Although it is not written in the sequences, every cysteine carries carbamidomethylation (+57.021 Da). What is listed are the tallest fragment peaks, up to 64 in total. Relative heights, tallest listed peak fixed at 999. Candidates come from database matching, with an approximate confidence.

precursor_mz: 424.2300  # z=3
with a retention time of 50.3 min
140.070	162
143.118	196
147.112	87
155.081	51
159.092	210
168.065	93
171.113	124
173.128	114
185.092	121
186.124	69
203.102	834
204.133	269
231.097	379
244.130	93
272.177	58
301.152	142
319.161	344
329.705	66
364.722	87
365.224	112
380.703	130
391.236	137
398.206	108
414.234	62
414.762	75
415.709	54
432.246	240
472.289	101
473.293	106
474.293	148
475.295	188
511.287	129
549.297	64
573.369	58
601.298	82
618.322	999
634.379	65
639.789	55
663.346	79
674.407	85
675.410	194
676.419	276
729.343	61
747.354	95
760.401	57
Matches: {"KDPGIPNSAPFK": "good, 90%"}
Elemental formula: C58H91N15O17
Mass error: -2.8 ppm
Matched intensity: 12%
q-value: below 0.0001
Source protein: Guanine nucleotide-binding protein-like 3 (Gnl3, A0A9J7F2E1)
Organism: Cricetulus griseus
Residues the ladder does not order: K1-D2, P3-G4, S8-A9, P10-F11
Ions assigned: 147.112 y1, 391.236 y3, 549.297 y5, 663.346 y6, 760.401 y7, 380.703 y7++, 244.130 b2, 398.206 b4, 511.287 b5

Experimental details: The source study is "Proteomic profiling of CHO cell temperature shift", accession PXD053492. The specimen is from Cricetulus griseus. Sample details: strain: CHO-K1 (monoclonal antibody producing); material: cells; medium: SFM-II; treatment: temperature shift to 31 °C. Enzyme used for proteolysis: trypsin. These are HCD spectra acquired on Orbitrap Eclipse.